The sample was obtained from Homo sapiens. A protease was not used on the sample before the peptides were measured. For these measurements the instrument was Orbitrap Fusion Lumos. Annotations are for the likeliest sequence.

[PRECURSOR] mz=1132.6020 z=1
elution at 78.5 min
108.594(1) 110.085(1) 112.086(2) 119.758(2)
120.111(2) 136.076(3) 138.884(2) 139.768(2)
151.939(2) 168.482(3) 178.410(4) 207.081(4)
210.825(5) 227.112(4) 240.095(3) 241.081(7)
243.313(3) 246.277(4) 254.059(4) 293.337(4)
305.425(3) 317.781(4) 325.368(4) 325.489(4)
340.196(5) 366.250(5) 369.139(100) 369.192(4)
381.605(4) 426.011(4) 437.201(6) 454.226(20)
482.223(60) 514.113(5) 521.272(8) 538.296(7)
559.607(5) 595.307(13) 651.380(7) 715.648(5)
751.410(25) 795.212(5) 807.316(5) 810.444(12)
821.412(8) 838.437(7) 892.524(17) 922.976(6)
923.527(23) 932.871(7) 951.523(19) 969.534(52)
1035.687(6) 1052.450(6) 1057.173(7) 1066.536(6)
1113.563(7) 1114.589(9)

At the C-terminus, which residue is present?
Y (tyrosine).

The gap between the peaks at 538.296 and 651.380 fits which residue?
A gap of 113.084 fits leucine or isoleucine (L/I), residue mass 113.084.

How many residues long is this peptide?
9 residues long.

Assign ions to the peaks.
112.086 = immonium R-NH3; 136.076 = immonium Y; 241.081 = b2+; 369.139 = b3+; 454.226 = a4+; 482.223 = b4+; 521.272 = y4-NH3+; 538.296 = y4+; 595.307 = b5+; 651.380 = y5+; 751.410 = b6+; 810.444 = a7+; 821.412 = b7-NH3+; 838.437 = b7+; 892.524 = y7+; 923.527 = a8+; 951.523 = b8+; 1114.589 = p-H2O+

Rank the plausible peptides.
(pyro)-QEQLIRSLY
Estimated probability: 99%

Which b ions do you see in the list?
b2, b3, b4, b5, b6, b7 and b8.

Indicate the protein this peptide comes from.
Fatty acid synthase (FASN, P49327), residues 269 to 277.

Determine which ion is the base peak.
The ion b3+ accounts for m/z 369.139: the first 3 residues (QEQ), charge 1+.

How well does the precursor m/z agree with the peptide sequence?
Calc. m/z 1132.5997, error +2.0 ppm.